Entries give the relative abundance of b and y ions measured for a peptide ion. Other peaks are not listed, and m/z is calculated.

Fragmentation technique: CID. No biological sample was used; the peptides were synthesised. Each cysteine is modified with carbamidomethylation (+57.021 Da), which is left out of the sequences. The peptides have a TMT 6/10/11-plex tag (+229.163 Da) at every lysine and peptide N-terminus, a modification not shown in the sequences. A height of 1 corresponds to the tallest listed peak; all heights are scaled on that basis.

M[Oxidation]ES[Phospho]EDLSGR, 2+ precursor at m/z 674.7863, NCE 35
232.140:0.050(y2) 274.145:0.030(y5(2+)) 319.172:0.110(y3) 377.206:0.290(b1) 432.257:1.000(y4)
486.687:0.080(y8(2+)) 506.248:0.120(b2) 547.283:0.200(y5) 676.326:0.010(y6) 802.289:0.030(b4)
843.324:0.090(y7) 917.316:0.340(b5) 972.367:0.010(y8) 1030.400:0.100(b6) 1117.432:0.010(b7)
1174.454:0.030(b8)

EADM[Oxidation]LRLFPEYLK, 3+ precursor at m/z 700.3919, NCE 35
359.213:0.140(b1) 376.276:0.320(y1) 391.237:0.020(y4(2+)) 430.250:0.060(b2) 439.763:0.130(y5(2+))
481.252:0.150(b6(2+)) 489.360:0.200(y2) 513.297:0.060(y6(2+)) 537.794:0.100(b7(2+)) 545.277:1.000(b3)
611.329:0.190(b8(2+)) 647.890:0.020(y8(2+)) 652.423:0.460(y3) 659.855:0.050(b9(2+)) 692.312:0.300(b4)
704.432:0.040(y9(2+)) 724.376:0.330(b10(2+)) 777.949:0.610(y10(2+)) 781.466:0.080(y4) 805.396:0.060(b5)
805.908:0.210(b11(2+)) 835.463:0.060(y11(2+)) 862.450:0.140(b12(2+)) 870.981:0.290(y12(2+)) 878.518:0.540(y5)
961.497:0.040(b6) 1025.587:0.130(y6) 1138.671:0.100(y7) 1221.650:0.050(b8) 1294.772:0.020(y8)

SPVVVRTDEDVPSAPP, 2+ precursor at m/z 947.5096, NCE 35
317.202:0.318(b1) 513.323:0.409(b3) 606.843:0.045(b9(2+)) 612.392:0.727(b4) 711.460:0.591(b5)
926.410:0.091(y9) 968.609:0.273(b7) 1083.636:0.091(b8) 1183.559:0.773(y11) 1282.627:0.727(y12)
1381.696:0.318(y13) 1480.764:0.045(y14) 1577.817:1.000(y15)

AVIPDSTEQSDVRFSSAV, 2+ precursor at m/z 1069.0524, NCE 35
301.207:0.021(b1) 400.276:0.312(b2) 513.360:0.521(b3) 666.357:0.125(y6) 725.440:0.417(b5)
764.350:0.042(y14(2+)) 765.425:1.000(y7) 812.472:0.042(b6) 812.876:0.062(y15(2+)) 814.428:0.062(b13(2+))
869.418:0.083(y16(2+)) 880.452:0.083(y8) 887.962:0.104(b14(2+)) 913.519:0.104(b7) 918.952:0.042(y17(2+))
931.478:0.146(b15(2+)) 967.484:0.104(y9) 974.994:0.083(b16(2+)) 1010.513:0.312(b17(2+)) 1042.562:0.146(b8)
1095.543:0.146(y10) 1170.620:0.062(b9) 1224.585:0.062(y11) 1257.652:0.021(b10) 1325.633:0.042(y12)
1372.679:0.750(b11) 1412.665:0.729(y13) 1471.748:0.062(b12) 1527.692:0.021(y14) 1624.745:0.979(y15)
1737.829:0.208(y16) 1836.897:0.083(y17)

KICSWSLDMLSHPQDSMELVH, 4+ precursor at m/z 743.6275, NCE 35
255.145:0.010(y2) 294.218:0.010(b1(2+)) 415.689:0.020(y7(2+)) 430.775:0.020(b3(2+)) 474.291:0.020(b4(2+))
497.272:0.010(y4) 508.571:0.010(y13(3+)) 528.245:0.060(y9(2+)) 567.331:0.030(b5(2+)) 584.608:0.050(y15(3+))
587.428:0.030(b1) 596.774:0.040(y10(2+)) 610.847:0.040(b6(2+)) 613.619:0.050(y16(3+)) 628.312:0.020(y5)
639.676:0.030(b12(3+)) 640.290:0.050(y11(2+)) 667.389:0.040(b7(2+)) 672.027:0.050(b13(3+)) 675.645:0.040(y17(3+))
696.832:0.050(y12(2+)) 700.512:0.060(b2) 704.656:0.040(y18(3+)) 714.713:0.110(b14(3+)) 715.344:0.070(y6)
724.902:0.290(b8(2+)) 753.055:0.100(b15(3+)) 757.999:0.020(y19(3+)) 762.353:0.040(y13(2+)) 782.066:0.070(b16(3+))
790.422:0.100(b9(2+)) 795.694:0.030(y20(3+)) 819.866:0.080(y14(2+)) 825.746:0.040(b17(3+)) 830.371:0.030(y7)
846.965:0.130(b10(2+)) 860.543:0.030(b3) 868.760:1.000(b18(3+)) 876.408:0.040(y15(2+)) 890.481:0.160(b11(2+))
906.455:0.220(b19(3+)) 919.924:0.020(y16(2+)) 939.478:0.240(b20(3+)) 947.575:0.010(b4) 958.430:0.070(y8)
1012.964:0.020(y17(2+)) 1055.483:0.090(y9) 1056.480:0.050(y18(2+)) 1071.566:0.020(b14(2+)) 1129.079:0.020(b15(2+))
1172.595:0.020(b16(2+)) 1302.637:0.060(b18(2+)) 1359.179:0.080(b19(2+))

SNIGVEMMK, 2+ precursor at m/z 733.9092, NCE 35
317.202:0.140(b1) 376.276:0.300(y1) 431.245:0.490(b2) 507.316:0.260(y2) 544.329:0.350(b3)
601.351:0.360(b4) 638.357:0.550(y3) 700.419:0.340(b5) 767.399:0.530(y4) 829.462:0.510(b6)
866.468:0.180(y5) 923.489:1.000(y6) 960.502:0.260(b7) 1036.573:0.240(y7) 1091.543:0.200(b8)
1150.616:0.190(y8)

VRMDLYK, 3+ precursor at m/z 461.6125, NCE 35
243.174:0.040(b2(2+)) 329.239:0.020(b1) 366.207:1.000(b4(2+)) 376.276:0.170(y1) 384.229:0.010(y4(2+))
422.749:0.050(b5(2+)) 449.749:0.040(y5(2+)) 504.281:0.030(b6(2+)) 539.339:0.140(y2) 616.380:0.020(b3)
652.423:0.350(y3) 767.450:0.010(y4)

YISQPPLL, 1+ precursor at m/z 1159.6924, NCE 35
393.234:0.100(b1) 439.292:0.110(y4) 506.318:0.150(b2) 593.350:0.120(b3) 721.408:1.000(b4)
818.461:0.070(b5) 915.514:0.040(b6) 1028.598:0.260(b7)